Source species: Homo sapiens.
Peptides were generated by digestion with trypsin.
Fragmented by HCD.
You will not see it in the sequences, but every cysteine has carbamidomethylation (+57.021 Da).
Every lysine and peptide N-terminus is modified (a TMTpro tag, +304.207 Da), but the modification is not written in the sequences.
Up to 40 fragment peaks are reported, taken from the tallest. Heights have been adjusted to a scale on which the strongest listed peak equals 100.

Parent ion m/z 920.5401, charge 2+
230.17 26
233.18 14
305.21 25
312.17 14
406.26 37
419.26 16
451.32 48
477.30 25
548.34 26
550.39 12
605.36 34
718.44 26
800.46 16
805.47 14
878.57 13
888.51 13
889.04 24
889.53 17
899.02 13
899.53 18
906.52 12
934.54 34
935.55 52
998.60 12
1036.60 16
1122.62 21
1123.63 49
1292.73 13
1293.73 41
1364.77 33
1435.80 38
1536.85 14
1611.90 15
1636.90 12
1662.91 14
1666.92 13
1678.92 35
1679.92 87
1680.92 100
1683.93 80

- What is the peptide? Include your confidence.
  TAAGISTPAPVAGLGPR
Certainty: 90%

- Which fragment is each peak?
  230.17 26 none
233.18 14 none
305.21 25 intact tag
312.17 14 y3-NH3
406.26 37 b1
419.26 16 none
451.32 48 none
477.30 25 b2
548.34 26 b3
550.39 12 none
605.36 34 b4
718.44 26 b5
800.46 16 none
805.47 14 b6
878.57 13 none
888.51 13 b7-H2O
889.04 24 none
889.53 17 none
899.02 13 none
899.53 18 none
906.52 12 b7
934.54 34 y10
935.55 52 none
998.60 12 none
1036.60 16 none
1122.62 21 y12
1123.63 49 none
1292.73 13 y14
1293.73 41 none
1364.77 33 none
1435.80 38 none
1536.85 14 none
1611.90 15 none
1636.90 12 none
1662.91 14 none
1666.92 13 none
1678.92 35 none
1679.92 87 none
1680.92 100 none
1683.93 80 none